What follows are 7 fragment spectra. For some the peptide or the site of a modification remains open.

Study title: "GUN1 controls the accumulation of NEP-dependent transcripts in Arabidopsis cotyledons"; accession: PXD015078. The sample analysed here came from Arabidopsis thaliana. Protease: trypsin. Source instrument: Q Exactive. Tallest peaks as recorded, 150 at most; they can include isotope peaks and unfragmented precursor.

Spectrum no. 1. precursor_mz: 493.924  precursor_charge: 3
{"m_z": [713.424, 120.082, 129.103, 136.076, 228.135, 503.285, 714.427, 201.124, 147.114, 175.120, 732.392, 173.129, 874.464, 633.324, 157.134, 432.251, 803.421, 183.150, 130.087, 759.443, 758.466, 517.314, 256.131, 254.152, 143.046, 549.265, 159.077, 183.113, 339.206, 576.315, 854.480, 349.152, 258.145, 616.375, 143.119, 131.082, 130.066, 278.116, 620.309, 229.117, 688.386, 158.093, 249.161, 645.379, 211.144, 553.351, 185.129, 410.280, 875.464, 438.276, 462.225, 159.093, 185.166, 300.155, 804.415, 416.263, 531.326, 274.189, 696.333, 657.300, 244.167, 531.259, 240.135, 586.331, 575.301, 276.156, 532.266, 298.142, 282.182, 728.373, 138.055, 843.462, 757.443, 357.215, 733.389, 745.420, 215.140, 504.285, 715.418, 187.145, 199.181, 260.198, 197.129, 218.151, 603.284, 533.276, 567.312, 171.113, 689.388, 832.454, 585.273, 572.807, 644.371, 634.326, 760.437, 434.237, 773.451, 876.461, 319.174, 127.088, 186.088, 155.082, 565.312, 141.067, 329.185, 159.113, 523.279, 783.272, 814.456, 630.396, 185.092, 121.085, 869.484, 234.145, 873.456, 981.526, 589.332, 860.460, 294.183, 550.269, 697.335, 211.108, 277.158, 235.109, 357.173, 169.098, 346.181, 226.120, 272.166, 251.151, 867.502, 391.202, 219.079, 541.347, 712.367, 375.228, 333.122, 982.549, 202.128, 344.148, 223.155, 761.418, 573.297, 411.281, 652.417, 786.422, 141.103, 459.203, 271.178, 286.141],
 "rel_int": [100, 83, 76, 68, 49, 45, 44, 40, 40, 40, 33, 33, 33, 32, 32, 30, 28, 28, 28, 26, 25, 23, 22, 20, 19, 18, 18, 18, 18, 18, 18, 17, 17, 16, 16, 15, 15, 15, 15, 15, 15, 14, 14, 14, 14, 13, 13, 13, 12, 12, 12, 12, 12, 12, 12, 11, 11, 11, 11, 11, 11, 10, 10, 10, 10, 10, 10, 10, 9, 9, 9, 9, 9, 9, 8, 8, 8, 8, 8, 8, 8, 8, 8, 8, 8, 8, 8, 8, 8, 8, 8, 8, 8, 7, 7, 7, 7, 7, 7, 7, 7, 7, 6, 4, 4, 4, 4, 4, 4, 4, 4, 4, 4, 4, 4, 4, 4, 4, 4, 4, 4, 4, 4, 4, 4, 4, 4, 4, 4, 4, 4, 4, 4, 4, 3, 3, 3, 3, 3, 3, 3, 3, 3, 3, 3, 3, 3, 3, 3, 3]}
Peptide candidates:
1) ASIYNAM(ox)PLAGVEK, 99%
Elemental formula: C65H106N16O21S
Explained peaks: 129.10: y1-H2O, 130.07: y2-NH3++, 130.09: y1-NH3, 131.08: a2, 136.08: immonium Y, 141.07: b2-H2O, 147.11: y1, 159.08: b2, 228.14: int. AGV, 244.17: a3, 254.15: b3-H2O, 258.15: y2-H2O, 272.17: b3, 276.16: y2, 277.16: y2 isotope, 282.18: int. PLA, 286.14: int. GVE, 333.12: int. NAM(ox), 339.21: int. PLAG, 349.15: int. YNA, 357.22: y7++, 375.23: y3, 391.20: int. IYN, 432.25: y4, 438.28: int. PLAGV, 503.29: y5, 504.29: y5 isotope, 523.28: y10++, 531.26: b5-H2O, 549.27: b5, 550.27: b5 isotope, 603.28: b6-NH3, 616.38: y6, 620.31: b6, 713.42: y7, 714.43: y7 isotope, 860.46: y8, 867.50: y9-CH4SO

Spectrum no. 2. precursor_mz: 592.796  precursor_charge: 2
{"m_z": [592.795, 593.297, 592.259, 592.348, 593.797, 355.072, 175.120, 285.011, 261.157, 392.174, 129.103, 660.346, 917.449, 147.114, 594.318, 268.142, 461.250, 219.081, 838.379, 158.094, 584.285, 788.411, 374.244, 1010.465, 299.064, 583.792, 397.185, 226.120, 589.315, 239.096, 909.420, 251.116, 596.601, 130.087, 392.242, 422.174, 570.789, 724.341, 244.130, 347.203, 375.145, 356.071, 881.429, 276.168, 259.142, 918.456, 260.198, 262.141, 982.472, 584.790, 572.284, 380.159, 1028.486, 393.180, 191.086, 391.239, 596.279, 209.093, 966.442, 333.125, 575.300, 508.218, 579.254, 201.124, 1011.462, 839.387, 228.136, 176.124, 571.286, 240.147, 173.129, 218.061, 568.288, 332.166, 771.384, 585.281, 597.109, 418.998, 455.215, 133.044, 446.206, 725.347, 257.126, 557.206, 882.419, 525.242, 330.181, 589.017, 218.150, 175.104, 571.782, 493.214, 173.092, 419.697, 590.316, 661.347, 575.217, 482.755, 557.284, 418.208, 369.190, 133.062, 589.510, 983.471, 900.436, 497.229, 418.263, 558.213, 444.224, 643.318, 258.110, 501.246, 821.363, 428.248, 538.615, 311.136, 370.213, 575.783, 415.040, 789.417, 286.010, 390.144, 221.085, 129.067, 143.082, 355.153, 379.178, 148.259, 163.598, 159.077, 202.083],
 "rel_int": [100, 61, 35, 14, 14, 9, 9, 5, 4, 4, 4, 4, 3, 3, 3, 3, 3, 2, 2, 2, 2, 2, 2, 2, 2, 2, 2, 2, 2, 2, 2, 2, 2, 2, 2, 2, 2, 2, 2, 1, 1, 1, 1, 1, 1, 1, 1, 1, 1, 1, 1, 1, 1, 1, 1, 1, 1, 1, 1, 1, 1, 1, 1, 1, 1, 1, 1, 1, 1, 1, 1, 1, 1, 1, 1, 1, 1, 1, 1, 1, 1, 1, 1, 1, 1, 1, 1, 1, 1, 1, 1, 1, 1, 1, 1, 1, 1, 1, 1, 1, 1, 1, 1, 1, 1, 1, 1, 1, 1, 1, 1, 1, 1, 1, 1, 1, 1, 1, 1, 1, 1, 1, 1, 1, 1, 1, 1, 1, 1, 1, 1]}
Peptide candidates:
1) (pyro)-QREQAQNATR, 99%
Elemental formula: C46H77N19O18; Protein's organism: Arabidopsis thaliana
Explained peaks: 158.09: y1-NH3, 173.09: int. AT, 175.12: y1, 176.12: y1 isotope, 240.15: a2, 251.12: b2-NH3, 258.11: int. EQ, 259.14: y2-NH3, 268.14: b2, 276.17: y2, 330.18: y3-NH3, 347.20: y3, 369.19: a3, 379.18: b3-H2O, 380.16: b3-NH3, 397.19: b3, 419.70: b7++, 444.22: y4-NH3, 446.21: b8-H2O++, 455.22: b8++, 461.25: y4, 497.23: b9-NH3++, 508.22: b4-NH3, 525.24: b4, 568.29: a5, 572.28: y5-NH3, 579.25: b5-NH3, 583.79: parent-H2O++, 584.29: parent-NH3++, 584.79: parent-NH3++ isotope, 589.32: y5, 590.32: y5 isotope, 592.80: parent++, 593.30: parent++ isotope, 593.80: parent++ 2nd isotope, 596.28: b5, 643.32: y6-NH3, 660.35: y6, 661.35: y6 isotope, 724.34: b6, 725.35: b6 isotope, 771.38: y7-NH3, 788.41: y7, 789.42: y7 isotope, 821.36: b7-NH3, 838.38: b7, 839.39: b7 isotope, 881.43: a8, 909.42: b8, 917.45: y8, 918.46: y8 isotope, 982.47: a9, 983.47: a9 isotope, 1010.47: b9, 1011.46: b9 isotope

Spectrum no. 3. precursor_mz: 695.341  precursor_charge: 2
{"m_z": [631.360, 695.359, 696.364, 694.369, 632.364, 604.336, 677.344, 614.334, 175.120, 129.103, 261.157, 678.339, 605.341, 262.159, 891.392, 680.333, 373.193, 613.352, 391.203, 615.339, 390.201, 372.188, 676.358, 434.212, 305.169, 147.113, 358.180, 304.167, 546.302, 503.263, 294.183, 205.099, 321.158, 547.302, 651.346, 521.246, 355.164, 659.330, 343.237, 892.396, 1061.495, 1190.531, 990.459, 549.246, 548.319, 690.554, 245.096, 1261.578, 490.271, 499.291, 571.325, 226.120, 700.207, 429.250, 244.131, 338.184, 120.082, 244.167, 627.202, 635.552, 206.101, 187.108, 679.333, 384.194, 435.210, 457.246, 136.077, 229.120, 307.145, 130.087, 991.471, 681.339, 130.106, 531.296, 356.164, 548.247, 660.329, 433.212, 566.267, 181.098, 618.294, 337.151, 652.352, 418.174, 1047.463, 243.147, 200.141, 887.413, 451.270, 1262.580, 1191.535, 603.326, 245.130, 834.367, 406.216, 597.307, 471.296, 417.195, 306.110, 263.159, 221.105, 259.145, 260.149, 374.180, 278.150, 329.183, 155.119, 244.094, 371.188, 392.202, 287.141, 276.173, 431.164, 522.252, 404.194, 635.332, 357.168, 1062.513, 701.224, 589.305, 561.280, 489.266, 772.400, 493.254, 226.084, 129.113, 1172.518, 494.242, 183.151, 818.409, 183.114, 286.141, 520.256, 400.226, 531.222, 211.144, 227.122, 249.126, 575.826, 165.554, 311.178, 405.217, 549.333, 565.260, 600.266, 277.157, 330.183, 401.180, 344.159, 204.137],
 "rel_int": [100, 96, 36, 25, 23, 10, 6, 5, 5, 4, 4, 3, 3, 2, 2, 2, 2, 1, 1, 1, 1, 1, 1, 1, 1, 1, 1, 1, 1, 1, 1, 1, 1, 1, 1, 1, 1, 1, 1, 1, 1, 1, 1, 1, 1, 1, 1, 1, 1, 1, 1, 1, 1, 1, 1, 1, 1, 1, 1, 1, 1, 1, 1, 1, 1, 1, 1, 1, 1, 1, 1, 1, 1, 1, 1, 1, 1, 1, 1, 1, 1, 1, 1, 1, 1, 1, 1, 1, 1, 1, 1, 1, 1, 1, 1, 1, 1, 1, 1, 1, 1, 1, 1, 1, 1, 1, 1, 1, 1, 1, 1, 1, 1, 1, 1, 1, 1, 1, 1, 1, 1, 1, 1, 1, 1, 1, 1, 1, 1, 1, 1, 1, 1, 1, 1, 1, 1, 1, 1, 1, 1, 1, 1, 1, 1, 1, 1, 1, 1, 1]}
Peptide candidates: no peptide assigned

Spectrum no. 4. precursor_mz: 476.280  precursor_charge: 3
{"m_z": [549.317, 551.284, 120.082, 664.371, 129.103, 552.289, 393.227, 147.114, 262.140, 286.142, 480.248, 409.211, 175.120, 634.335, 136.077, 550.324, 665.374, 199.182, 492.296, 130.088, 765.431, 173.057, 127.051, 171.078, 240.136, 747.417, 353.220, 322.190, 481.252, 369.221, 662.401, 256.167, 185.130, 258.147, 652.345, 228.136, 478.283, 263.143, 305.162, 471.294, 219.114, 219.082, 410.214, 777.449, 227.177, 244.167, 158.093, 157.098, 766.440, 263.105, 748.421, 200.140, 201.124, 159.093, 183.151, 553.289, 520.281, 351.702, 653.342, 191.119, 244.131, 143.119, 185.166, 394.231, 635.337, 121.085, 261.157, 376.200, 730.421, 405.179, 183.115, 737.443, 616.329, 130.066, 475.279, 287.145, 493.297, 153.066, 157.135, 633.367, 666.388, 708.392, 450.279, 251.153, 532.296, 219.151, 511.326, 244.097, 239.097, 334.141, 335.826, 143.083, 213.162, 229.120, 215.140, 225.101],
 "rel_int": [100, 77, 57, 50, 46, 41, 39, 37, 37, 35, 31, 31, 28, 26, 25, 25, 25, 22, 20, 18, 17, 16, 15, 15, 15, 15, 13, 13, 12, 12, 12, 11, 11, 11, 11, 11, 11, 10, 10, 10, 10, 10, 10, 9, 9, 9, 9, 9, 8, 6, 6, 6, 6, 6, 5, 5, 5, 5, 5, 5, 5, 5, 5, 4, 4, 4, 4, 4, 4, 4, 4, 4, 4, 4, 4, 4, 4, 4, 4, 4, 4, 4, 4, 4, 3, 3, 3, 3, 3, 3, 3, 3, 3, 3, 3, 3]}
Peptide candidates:
1) LNIHSSLIGVAFR, 99%
Elemental formula: C65H107N19O17
Explained peaks: 120.08: immonium F, 121.09: immonium F isotope, 158.09: y1-NH3, 175.12: y1, 200.14: a2, 228.14: b2, 305.16: y2-NH3, 322.19: y2, 376.20: y3-NH3, 393.23: y3, 394.23: y3 isotope, 478.28: b4, 492.30: y4, 493.30: y4 isotope, 532.30: y5-NH3, 549.32: y5, 550.32: y5 isotope, 634.34: b6-H2O, 635.34: b6-H2O isotope, 652.35: b6, 662.40: y6, 747.42: b7-H2O, 748.42: b7-H2O isotope, 765.43: b7, 766.44: b7 isotope

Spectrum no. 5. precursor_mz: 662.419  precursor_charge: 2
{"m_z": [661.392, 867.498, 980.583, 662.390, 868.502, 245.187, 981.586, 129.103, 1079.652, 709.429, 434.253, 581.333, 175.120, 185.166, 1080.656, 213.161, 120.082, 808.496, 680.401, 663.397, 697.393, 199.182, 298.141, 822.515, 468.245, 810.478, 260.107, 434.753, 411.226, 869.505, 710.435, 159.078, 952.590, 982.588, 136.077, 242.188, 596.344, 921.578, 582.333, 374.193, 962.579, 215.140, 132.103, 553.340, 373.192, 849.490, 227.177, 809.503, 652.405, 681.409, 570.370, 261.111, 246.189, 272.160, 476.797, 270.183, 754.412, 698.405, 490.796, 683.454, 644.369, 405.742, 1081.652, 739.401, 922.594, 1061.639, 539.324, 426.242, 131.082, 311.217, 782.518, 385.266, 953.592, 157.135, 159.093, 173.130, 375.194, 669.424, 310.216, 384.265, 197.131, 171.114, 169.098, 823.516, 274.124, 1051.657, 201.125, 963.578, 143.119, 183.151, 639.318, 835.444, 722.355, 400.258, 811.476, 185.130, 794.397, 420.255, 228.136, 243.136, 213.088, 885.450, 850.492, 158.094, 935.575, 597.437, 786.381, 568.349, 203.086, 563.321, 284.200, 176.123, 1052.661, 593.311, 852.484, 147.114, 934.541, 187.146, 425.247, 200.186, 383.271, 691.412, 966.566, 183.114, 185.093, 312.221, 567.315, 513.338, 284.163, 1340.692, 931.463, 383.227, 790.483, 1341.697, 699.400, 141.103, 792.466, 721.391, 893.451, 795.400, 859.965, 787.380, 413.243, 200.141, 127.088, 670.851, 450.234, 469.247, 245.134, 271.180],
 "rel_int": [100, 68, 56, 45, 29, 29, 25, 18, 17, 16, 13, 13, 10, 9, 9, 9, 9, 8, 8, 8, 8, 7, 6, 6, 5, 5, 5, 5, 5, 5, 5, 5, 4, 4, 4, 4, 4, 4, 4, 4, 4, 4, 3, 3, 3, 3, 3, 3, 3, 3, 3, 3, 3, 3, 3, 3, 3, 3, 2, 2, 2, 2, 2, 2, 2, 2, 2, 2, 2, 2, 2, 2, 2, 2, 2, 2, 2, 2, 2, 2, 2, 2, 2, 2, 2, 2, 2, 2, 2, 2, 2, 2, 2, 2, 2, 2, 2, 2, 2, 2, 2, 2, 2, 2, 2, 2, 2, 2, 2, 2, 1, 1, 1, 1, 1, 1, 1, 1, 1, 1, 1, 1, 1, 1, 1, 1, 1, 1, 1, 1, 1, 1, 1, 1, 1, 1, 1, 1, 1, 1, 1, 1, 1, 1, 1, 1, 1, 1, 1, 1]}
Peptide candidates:
1) SALKPAELGLVLL, 99%
Elemental formula: C62H110N14O17; Protein's organism: Arabidopsis thaliana
Explained peaks: 131.08: a2, 132.10: y1, 141.10: int. PA-CO, 143.12: int. LG-CO, 157.14: int. AL-CO, 159.08: b2, 169.10: int. PA, 171.11: int. LG, 185.13: int. AL, 185.17: int. LV-CO, 213.16: int. LV, 215.14: int. EL-CO, 227.18: y2-H2O, 242.19: int. LK, 243.14: int. EL, 245.19: y2, 246.19: y2 isotope, 270.18: int. GLV, 272.16: b3, 284.20: int. LGL, 298.14: int. PAE, 383.23: b4-NH3, 400.26: b4, 405.74: b8++, 411.23: int. PAEL, 413.24: int. ELGL, 425.25: b9-H2O++, 434.25: b9++, 434.75: b9++ isotope, 468.25: int. PAELG, 469.25: int. PAELG isotope, 490.80: b10++, 568.35: b6, 581.33: int. PAELGL, 582.33: int. PAELGL isotope, 697.39: b7, 792.47: b8-H2O, 810.48: b8, 811.48: b8 isotope, 849.49: b9-H2O, 850.49: b9-H2O isotope, 867.50: b9, 868.50: b9 isotope, 869.51: b9 2nd isotope, 952.59: a10, 953.59: a10 isotope, 962.58: b10-H2O, 963.58: b10-H2O isotope, 980.58: b10, 981.59: b10 isotope, 982.59: b10 2nd isotope, 1051.66: a11, 1052.66: a11 isotope, 1061.64: b11-H2O, 1079.65: b11, 1080.66: b11 isotope, 1081.65: b11 2nd isotope

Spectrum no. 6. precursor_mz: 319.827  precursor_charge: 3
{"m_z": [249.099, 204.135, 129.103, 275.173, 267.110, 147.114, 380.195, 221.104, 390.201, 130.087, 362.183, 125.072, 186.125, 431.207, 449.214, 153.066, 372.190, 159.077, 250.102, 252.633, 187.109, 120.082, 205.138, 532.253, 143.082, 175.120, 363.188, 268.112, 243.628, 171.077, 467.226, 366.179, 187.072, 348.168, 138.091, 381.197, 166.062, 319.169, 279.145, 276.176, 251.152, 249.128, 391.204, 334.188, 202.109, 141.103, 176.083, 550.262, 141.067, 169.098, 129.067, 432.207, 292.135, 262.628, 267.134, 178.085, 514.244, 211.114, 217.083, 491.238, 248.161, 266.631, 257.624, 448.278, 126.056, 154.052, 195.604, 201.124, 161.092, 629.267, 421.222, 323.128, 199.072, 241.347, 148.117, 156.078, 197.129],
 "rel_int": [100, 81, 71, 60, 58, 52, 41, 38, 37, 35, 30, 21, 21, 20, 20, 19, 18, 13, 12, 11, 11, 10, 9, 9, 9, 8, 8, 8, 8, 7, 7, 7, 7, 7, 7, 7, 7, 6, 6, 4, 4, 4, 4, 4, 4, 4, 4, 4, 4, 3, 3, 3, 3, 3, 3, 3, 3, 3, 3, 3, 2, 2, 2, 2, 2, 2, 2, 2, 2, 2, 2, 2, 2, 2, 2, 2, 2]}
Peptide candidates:
1) EHLSTDAGK, 99%
Elemental formula: C39H64N12O16; Protein's organism: Arabidopsis thaliana
Explained peaks: 129.07: int. AG, 129.10: y1-H2O, 130.09: y1-NH3, 138.09: y3++, 147.11: y1, 148.12: y1 isotope, 159.08: int. DA-CO, 186.13: y2-H2O, 187.07: int. DA, 187.11: y2-NH3, 195.60: y4++, 199.07: int. TD-H2O, 201.12: int. LS, 204.14: y2, 205.14: y2 isotope, 217.08: int. TD, 249.10: b2-H2O, 250.10: b2-H2O isotope, 251.15: int. HL, 267.11: b2, 268.11: b2 isotope, 275.17: y3, 276.18: y3 isotope, 362.18: b3-H2O, 363.19: b3-H2O isotope, 372.19: y4-H2O, 380.20: b3, 381.20: b3 isotope, 390.20: y4, 391.20: y4 isotope, 449.21: b4-H2O, 467.23: b4, 550.26: b5-H2O

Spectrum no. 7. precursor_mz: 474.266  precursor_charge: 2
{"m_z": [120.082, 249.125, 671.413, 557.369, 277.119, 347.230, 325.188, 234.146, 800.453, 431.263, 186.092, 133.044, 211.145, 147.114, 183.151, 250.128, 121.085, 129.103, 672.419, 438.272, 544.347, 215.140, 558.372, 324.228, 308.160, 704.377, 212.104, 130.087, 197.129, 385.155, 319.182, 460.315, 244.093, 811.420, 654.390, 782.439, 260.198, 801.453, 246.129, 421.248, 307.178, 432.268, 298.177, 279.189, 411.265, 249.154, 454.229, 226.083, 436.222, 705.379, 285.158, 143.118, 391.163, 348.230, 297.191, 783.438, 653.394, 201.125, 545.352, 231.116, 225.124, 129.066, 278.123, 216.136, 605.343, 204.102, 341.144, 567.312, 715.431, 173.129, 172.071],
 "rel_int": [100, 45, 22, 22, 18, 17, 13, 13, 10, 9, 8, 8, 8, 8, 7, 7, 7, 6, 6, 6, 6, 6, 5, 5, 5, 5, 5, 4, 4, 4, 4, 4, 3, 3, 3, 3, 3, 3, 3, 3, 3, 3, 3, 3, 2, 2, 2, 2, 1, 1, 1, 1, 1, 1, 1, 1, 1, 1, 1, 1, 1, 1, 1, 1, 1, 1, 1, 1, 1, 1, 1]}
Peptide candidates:
1) FENPILSK, 99%
Elemental formula: C44H70N10O13
Explained peaks: 120.08: immonium F, 121.09: immonium F isotope, 129.10: y1-H2O, 130.09: y1-NH3, 147.11: y1, 173.13: int. LS-CO, 183.15: int. PI-CO, 201.13: int. LS, 211.15: int. PI, 212.10: int. NP, 216.14: y2-H2O, 226.08: int. EN-H2O, 234.15: y2, 244.09: int. EN, 249.13: a2, 250.13: a2 isotope, 277.12: b2, 278.12: b2 isotope, 279.19: y5++, 324.23: int. PIL, 325.19: int. NPI, 347.23: y3, 348.23: y3 isotope, 391.16: b3, 411.27: int. PILS, 438.27: int. NPIL, 454.23: int. ENPI, 460.32: y4, 557.37: y5, 558.37: y5 isotope, 653.39: y6-H2O, 654.39: y6-NH3, 671.41: y6, 672.42: y6 isotope, 782.44: y7-H2O, 783.44: y7-H2O isotope, 800.45: y7, 801.45: y7 isotope